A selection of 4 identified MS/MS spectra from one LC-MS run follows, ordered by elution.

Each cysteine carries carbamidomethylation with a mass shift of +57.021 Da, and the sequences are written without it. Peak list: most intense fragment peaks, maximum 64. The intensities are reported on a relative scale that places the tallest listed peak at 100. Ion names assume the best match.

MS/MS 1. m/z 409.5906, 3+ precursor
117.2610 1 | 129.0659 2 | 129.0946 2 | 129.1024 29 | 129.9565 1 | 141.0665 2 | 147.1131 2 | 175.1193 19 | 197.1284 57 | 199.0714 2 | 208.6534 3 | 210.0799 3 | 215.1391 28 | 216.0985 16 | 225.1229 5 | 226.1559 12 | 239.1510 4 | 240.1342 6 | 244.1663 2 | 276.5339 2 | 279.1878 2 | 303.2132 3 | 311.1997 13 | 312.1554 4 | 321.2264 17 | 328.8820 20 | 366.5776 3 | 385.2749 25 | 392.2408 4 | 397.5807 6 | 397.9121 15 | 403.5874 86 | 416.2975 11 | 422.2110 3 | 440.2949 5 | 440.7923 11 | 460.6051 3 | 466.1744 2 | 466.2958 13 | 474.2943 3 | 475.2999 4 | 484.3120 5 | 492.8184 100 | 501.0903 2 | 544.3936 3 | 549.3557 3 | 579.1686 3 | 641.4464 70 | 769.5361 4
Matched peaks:
y1: 175.12
y3 2+: 208.65
a2: 215.14
int(SQ): 216.10
b2-H2O: 225.12
int(KP): 226.16
y2: 303.21
b3-H2O: 312.16
y5 2+: 321.23
y8 3+: 328.88
y9 3+: 366.58
y6 2+: 385.27
precursor-H2O 3+: 403.59
y3: 416.30
y7-NH3 2+: 440.79
y8-NH3 2+: 484.31
y8 2+: 492.82
y4: 544.39
y9 2+: 549.36
y5: 641.45
y6: 769.54
Suggested sequence: ELSQKPKLKR (0.99)
Precursor error: -0.6 ppm

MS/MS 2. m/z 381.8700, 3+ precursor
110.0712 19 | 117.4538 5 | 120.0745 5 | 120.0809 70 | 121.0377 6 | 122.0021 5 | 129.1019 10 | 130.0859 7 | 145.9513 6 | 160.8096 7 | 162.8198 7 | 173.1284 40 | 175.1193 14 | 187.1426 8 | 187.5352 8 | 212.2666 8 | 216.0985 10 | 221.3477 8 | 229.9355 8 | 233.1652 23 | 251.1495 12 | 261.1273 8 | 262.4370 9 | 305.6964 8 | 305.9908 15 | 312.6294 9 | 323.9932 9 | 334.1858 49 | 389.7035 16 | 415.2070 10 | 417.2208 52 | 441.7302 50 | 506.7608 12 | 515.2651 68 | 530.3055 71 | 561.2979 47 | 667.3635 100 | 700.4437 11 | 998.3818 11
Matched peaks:
imm(H): 110.07
imm(F): 120.08
y1: 175.12
int(SQ): 216.10
a2: 233.17
int(HL): 251.15
y5 2+: 334.19
y6-NH3 2+: 389.70
y3: 417.22
y7 2+: 441.73
y8 2+: 515.27
y4: 530.31
y5: 667.36
Suggested sequence: IFSQHLQNR selected as M+1 (0.90)

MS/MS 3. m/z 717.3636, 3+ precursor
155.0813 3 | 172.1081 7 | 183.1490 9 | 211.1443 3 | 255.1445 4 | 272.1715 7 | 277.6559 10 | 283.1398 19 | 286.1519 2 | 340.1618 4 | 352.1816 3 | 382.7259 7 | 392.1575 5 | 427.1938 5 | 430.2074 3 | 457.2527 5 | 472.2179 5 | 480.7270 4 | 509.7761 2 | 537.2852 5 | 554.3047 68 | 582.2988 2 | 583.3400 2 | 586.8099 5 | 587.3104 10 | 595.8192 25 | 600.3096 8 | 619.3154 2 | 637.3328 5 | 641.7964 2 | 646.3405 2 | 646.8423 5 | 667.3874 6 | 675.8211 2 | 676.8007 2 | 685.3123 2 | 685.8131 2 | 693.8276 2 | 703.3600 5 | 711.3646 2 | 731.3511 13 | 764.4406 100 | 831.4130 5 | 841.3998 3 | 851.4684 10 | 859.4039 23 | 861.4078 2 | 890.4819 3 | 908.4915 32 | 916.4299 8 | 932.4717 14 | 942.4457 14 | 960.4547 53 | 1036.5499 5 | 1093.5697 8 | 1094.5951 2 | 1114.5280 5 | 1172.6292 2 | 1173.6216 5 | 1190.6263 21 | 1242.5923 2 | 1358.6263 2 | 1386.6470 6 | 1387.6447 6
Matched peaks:
int(PG): 155.08
int(PL-CO): 183.15
int(PL): 211.14
y2-NH3: 255.14
y2: 272.17
y5 2+: 277.66
int(PGQ): 283.14
b2: 286.15
int(PGQG): 340.16
y7 2+: 382.73
int(PGQGS): 427.19
b7 2+: 430.21
y4: 457.25
b8-NH3 2+: 472.22
b8 2+: 480.73
y10-H2O 2+: 509.78
y5-NH3: 537.29
y5: 554.30
b5-H2O: 582.30
y12-H2O 2+: 586.81
y12-NH3 2+: 587.31
y12 2+: 595.82
b5: 600.31
y13-H2O 2+: 637.33
b12-NH3 2+: 641.80
y13 2+: 646.34
y6: 667.39
b13-NH3 2+: 685.31
b13-NH3 2+ iso1: 685.81
b13 2+: 693.83
a6: 703.36
precursor-H2O 3+: 711.36
b6: 731.35
y7: 764.44
a7: 831.41
b7-H2O: 841.40
y8: 851.47
b7: 859.40
y9-H2O: 890.48
y9: 908.49
b8-H2O: 942.45
b8: 960.45
y10: 1036.55
y11: 1093.57
b10: 1114.53
y12-H2O: 1172.63
y12: 1190.63
b11: 1242.59
b13: 1386.65
b13 iso1: 1387.64
Suggested sequence: ERLSNMQTPGQGSPLPGQPR (0.99)
Precursor error: -0.4 ppm

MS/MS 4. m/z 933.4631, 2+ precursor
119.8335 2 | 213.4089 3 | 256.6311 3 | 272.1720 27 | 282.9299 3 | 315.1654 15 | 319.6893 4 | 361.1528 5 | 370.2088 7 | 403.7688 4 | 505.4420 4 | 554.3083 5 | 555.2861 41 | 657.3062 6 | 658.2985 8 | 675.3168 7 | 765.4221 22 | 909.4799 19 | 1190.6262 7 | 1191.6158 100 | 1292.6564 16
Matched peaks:
y2: 272.17
b3: 315.17
int(MQT): 361.15
y5: 555.29
b6-H2O: 657.31
b6-NH3: 658.30
b6: 675.32
y7: 765.42
y9: 909.48
y12: 1191.62
y13: 1292.66
Suggested sequence: LSNMQTPGQGSPLPGQ[Deamidated]PR (0.90)
Precursor error: +0.8 ppm

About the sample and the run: Derived from Homo sapiens. Digestion of the proteins employed trypsin. Fragmentation used: HCD.